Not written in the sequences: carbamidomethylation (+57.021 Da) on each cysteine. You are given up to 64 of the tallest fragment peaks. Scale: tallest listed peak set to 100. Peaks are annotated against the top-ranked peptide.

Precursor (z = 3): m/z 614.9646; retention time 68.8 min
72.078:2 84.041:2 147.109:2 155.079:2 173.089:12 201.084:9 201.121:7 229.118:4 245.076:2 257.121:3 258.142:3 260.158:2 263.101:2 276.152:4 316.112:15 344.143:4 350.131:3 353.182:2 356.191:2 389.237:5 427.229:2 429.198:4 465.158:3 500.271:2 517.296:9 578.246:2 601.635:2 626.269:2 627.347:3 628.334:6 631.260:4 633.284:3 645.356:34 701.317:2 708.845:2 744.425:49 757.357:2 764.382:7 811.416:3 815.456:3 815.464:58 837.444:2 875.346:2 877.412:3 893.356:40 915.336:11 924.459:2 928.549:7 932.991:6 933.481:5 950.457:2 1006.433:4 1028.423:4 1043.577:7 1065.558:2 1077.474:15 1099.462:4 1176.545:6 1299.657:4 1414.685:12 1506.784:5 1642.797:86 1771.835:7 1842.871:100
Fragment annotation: nothing assigned
Leading candidate: unassigned

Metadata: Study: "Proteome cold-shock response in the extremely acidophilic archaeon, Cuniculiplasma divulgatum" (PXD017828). Species sampled: Cuniculiplasma divulgatum. Sample details: strain: S5 (JCM 30642T); material: cells; medium: modified DSMZ medium 88. Peptides were generated by digestion with trypsin.